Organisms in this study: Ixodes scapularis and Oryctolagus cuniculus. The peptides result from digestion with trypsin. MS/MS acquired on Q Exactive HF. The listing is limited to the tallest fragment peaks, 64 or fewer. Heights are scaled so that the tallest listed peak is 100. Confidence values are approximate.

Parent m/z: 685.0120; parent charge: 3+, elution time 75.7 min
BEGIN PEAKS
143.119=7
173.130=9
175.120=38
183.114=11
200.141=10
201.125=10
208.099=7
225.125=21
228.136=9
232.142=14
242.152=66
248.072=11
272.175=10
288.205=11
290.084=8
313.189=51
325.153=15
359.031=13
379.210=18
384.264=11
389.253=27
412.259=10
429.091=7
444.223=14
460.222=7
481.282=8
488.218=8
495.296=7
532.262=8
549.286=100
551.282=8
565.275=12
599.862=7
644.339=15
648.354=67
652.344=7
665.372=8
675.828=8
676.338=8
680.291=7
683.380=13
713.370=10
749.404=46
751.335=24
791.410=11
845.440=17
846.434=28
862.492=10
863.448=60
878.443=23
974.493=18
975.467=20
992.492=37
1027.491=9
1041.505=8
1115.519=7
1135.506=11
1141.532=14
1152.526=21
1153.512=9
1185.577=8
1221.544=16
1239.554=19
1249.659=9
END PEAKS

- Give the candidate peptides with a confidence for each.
  LQAVTTSLSC[Carbamidomethyl]ENTVC[Carbamidomethyl]TLR
Reliability: confident, 99%

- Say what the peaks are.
  173.130 VT-CO internal
175.120 y1+
183.114 VT-H2O internal
201.125 VT internal
225.125 b2-NH3+
242.152 b2+
248.072 SC[Carbamidomethyl] internal
288.205 y2+
290.084 C[Carbamidomethyl]E internal
313.189 b3+
384.264 a4+
389.253 y3+
412.259 b4+
495.296 b5-H2O+
532.262 y4-NH3+
549.286 y4+
648.354 y5+
683.380 b7-H2O+
749.404 y6+
845.440 y7-H2O+
863.448 y7+
975.467 y8-NH3+
992.492 y8+
1152.526 y9+
1221.544 y10-H2O+
1239.554 y10+